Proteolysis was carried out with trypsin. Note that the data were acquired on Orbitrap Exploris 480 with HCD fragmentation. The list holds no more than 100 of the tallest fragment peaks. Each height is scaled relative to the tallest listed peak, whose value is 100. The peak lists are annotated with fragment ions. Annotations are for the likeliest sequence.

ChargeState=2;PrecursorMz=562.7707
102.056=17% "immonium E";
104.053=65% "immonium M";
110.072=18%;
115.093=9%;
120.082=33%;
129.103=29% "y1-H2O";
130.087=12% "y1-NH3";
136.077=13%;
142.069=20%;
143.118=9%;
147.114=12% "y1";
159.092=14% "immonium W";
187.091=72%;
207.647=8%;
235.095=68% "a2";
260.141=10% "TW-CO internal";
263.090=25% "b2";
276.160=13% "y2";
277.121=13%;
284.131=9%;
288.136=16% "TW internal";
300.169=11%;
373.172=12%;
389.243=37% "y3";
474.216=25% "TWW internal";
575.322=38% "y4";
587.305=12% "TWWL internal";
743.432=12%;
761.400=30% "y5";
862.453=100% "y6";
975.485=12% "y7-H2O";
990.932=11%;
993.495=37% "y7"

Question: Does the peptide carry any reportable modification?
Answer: No, nothing to report.

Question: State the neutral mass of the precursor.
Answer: The value is 1123.527 Da, the product of (m/z − 1.00728) and 2.

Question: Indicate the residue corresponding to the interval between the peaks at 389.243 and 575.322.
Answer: The gap is 186.079, which matches tryptophan (W), residue mass 186.079.

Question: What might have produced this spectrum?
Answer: MMTWWLEK (confidence 0.99)

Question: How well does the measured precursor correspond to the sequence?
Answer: The mass error is +6.6 ppm, as the calculated m/z is 562.7670.

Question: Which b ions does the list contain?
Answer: b2.

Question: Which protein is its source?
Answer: Glycoside hydrolase superfamily (DEACI_1039, A0A8S0XAT9), residues 187 to 194.